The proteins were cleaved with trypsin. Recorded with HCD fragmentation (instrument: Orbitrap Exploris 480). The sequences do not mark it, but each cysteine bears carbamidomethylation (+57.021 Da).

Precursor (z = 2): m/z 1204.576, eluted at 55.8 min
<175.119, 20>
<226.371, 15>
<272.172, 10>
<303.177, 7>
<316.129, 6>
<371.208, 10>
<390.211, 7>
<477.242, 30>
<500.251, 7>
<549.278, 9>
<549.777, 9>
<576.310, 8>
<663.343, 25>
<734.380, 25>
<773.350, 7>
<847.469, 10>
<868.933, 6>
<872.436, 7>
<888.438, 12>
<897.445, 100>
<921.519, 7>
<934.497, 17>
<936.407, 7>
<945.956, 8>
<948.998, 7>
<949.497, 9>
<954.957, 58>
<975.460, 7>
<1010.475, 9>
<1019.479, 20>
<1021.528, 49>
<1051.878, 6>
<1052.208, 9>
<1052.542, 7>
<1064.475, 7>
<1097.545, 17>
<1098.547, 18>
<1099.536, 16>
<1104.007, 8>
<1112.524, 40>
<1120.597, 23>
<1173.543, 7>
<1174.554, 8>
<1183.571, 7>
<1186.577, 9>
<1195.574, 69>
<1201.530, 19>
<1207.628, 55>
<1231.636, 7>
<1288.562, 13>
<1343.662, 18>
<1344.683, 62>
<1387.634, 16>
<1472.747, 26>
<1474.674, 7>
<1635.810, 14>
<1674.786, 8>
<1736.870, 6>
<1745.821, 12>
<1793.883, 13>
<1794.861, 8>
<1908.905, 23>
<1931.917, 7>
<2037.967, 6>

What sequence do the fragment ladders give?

A neutral mass of 2407.137 Da follows from the precursor at m/z 1204.576 with charge 2+.

The y-ion series, read from the C-terminus, with a start of 19.018 (water plus a proton):
y1 175.119: +156.101 = R
y2 303.177: +128.058 = Q
y3 390.211: +87.034 = S
y4 477.242: +87.031 = S
y5 576.310: +99.068 = V
y6 663.343: +87.033 = S
y7 734.380: +71.037 = A
y8 847.469: +113.089 = L/I
y9 934.497: +87.028 = S
y10 1021.528: +87.031 = S
y11 1120.597: +99.069 = V
y12 1207.628: +87.031 = S
y13 1344.683: +137.055 = H
y14 1472.747: +128.064 = Q
y15 1635.810: +163.063 = Y
y16 1736.870: +101.060 = T
y17 1793.883: +57.013 = G
y18 1908.905: +115.022 = a gap consistent with D
y19 2037.967: +129.062 = E
Between the last y ion and the whole peptide (MH+): 370.18 = an unresolved gap

b ions, from the N-terminus, starting at a proton (1.007):
b? 371.208: +370.201 = an unresolved gap
b? 500.251: +129.043 = E
b? 773.350: +273.099 = maybe C(+57.02) + L/I, or S + W; order not shown
b? 936.407: +163.057 = Y
b? 1064.475: +128.068 = Q
b? 1201.530: +137.055 = H
b? 1288.562: +87.032 = S
b? 1387.634: +99.072 = V
b? 1474.674: +87.040 = S
b? 1674.786: +200.112 = maybe L/I + S, or T + V; order not shown
b? 1745.821: +71.035 = A
b? 1931.917: +186.096 = maybe W, or S + V; order not shown

Together the steps give [370.201 Da]E[115.022 Da]GTYQHSVSSLASVSSQR, with each open stretch written as its mass. Mass does not tell L from I, so L stands for either.

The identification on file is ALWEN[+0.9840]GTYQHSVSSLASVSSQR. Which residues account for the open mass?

ALW weighs 370.200, for the gap of 370.201.
N[+0.9840] weighs 115.027, for the gap of 115.022.
The whole peptide comes to 2407.140 Da, against 2407.137 measured.

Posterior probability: 0.99
Ion assignments: 175.119 is y1 | 303.177 is y2 | 316.129 is int WE | 371.208 is b3 | 390.211 is y3 | 477.242 is y4 | 500.251 is b4 | 576.310 is y5 | 663.343 is y6 | 734.380 is y7 | 773.350 is b7 | 847.469 is y8 | 868.933 is y16^2 | 888.438 is y17-H2O^2 | 897.445 is y17^2 | 934.497 is y9 | 936.407 is b8 | 945.956 is y18-H2O^2 | 954.957 is y18^2 | 1010.475 is y19-H2O^2 | 1019.479 is y19^2 | 1021.528 is y10 | 1064.475 is b9 | 1104.007 is y20-NH3^2 | 1112.524 is y20^2 | 1120.597 is y11 | 1195.574 is precursor-H2O^2 | 1201.530 is b10 | 1207.628 is y12 | 1288.562 is b11 | 1344.683 is y13 | 1387.634 is b12 | 1472.747 is y14 | 1474.674 is b13 | 1635.810 is y15 | 1674.786 is b15 | 1736.870 is y16 | 1745.821 is b16 | 1793.883 is y17 | 1908.905 is y18 | 1931.917 is b18 | 2037.967 is y19